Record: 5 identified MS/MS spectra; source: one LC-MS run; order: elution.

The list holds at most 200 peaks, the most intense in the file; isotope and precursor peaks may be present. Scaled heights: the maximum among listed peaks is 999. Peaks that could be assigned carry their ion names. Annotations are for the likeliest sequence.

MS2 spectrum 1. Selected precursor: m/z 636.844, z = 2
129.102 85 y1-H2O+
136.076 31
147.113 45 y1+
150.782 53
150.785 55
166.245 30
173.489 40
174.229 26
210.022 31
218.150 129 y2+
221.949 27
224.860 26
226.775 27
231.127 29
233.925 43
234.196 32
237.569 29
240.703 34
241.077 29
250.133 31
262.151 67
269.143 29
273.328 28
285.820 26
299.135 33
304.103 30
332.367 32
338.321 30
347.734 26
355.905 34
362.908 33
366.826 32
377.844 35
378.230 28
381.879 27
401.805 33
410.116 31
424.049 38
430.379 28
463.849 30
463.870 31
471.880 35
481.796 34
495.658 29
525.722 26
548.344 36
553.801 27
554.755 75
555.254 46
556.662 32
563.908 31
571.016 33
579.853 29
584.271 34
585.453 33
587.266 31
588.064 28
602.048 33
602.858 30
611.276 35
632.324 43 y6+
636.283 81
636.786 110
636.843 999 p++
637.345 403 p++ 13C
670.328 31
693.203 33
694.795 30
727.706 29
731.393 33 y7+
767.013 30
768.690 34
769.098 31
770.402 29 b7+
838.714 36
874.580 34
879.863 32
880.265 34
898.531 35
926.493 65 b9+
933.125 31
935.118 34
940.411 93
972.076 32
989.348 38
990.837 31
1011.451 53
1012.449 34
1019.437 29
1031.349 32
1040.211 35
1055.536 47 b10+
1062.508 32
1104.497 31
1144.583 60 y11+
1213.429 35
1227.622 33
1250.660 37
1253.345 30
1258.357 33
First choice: KGVEQVEGVEAK
How sure: 90%
Calculated mass: 1271.6721 Da
Cleavages seen: 7 of 11

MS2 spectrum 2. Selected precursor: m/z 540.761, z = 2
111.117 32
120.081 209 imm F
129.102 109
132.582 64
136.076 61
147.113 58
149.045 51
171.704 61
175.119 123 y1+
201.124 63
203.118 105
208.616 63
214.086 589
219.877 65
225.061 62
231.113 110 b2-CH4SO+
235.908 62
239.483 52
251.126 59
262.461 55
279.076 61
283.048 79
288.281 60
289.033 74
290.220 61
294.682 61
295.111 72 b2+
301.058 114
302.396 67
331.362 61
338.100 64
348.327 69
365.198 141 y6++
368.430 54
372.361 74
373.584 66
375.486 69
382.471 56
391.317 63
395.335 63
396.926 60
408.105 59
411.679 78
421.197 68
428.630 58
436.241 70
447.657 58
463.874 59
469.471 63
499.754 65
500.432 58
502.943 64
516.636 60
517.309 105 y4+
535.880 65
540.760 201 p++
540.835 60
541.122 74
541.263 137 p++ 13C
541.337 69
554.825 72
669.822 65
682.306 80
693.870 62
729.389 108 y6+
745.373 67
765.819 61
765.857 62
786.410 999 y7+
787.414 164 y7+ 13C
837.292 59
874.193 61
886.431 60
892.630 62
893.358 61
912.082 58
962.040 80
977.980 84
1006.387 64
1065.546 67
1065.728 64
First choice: FM(+15.99)GPDTLQR
How sure: 98%
Calculated mass: 1079.5070 Da
Cleavages seen: 4 of 8

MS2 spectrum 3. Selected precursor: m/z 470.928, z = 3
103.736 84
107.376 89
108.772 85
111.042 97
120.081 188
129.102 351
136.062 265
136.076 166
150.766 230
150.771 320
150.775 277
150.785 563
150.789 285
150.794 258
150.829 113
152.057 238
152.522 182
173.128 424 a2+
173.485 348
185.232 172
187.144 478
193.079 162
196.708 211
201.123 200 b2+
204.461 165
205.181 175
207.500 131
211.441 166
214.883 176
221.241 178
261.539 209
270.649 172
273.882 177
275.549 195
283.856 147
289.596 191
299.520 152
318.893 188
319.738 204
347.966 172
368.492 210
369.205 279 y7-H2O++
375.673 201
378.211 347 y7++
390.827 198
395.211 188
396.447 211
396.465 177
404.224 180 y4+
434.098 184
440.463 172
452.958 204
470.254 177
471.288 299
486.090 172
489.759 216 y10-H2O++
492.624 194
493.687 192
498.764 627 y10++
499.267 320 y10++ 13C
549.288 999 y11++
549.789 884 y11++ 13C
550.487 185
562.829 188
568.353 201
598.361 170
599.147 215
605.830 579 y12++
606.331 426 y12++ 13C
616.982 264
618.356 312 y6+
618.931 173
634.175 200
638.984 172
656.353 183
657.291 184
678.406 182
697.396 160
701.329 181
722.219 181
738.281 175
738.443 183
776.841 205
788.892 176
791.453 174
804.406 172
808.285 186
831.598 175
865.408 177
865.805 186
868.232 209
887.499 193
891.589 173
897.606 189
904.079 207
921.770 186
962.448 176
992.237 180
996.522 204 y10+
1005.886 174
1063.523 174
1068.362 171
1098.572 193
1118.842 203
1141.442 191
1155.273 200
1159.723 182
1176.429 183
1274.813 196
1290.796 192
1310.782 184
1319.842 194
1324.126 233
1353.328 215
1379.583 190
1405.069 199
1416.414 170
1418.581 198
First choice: VTITGPSHTIASAR
How sure: 90%
Calculated mass: 1409.7627 Da
Cleavages seen: 6 of 13

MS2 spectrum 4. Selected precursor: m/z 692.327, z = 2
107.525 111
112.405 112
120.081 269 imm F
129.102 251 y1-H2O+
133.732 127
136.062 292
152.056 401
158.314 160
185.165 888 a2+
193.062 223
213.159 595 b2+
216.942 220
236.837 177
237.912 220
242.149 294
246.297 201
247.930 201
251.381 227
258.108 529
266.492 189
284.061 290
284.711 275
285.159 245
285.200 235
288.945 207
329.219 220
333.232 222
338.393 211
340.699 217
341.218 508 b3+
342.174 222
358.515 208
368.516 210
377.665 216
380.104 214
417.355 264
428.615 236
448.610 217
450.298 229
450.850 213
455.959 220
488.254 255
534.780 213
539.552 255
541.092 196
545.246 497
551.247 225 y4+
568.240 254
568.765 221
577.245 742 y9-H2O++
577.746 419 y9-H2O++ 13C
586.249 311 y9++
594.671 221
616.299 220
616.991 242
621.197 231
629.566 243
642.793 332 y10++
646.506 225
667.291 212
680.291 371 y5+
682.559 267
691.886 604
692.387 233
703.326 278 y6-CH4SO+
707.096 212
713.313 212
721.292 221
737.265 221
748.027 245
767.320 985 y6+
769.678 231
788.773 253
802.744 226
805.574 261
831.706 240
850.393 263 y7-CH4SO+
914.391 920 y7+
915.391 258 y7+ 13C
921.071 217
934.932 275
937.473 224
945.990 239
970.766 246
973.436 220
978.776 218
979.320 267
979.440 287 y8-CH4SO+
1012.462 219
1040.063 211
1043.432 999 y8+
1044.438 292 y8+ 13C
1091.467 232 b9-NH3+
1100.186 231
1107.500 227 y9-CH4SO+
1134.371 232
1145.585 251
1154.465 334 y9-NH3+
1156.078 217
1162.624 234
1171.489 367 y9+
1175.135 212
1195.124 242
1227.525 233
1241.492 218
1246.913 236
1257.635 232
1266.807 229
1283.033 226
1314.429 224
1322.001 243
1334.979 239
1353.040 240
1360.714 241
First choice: VLQEFSEM(+15.99)QEK
How sure: 99%
Calculated mass: 1382.6388 Da
Cleavages seen: 7 of 10

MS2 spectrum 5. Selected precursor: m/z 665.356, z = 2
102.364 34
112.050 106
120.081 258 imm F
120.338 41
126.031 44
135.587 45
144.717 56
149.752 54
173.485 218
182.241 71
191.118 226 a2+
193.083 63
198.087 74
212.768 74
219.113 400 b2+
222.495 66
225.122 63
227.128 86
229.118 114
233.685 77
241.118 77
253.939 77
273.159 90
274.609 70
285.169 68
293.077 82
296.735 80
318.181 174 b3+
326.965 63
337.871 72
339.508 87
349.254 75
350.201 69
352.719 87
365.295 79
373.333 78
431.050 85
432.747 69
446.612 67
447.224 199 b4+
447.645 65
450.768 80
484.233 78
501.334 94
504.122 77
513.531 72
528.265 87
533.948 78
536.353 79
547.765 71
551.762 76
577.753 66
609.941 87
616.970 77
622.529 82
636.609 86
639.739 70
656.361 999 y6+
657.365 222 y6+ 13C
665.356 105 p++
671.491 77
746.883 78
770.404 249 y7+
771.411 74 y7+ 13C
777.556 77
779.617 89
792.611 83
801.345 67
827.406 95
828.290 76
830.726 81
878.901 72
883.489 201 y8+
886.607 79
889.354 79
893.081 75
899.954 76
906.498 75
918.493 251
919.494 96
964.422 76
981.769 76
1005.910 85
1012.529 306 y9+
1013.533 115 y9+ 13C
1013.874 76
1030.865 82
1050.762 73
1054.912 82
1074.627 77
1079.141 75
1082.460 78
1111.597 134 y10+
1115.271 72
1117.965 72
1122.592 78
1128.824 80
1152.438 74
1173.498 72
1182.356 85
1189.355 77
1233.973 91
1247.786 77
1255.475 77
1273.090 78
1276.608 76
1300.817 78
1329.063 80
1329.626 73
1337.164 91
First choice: FAVELNPPTVDK
How sure: 90%
Calculated mass: 1328.6976 Da
Cleavages seen: 5 of 11

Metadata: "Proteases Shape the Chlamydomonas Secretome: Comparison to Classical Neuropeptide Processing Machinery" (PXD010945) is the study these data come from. The sample was sourced from Chlamydomonas reinhardtii. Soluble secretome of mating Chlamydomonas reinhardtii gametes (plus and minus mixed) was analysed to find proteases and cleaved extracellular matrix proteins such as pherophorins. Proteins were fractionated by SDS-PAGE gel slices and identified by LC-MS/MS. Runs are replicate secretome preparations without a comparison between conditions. Sample conditions: material: soluble secretome of mating gametes; extract: SDS-PAGE gel slice, tryptic digest. The enzyme used for digestion was trypsin. Instrument of acquisition: Orbitrap Fusion.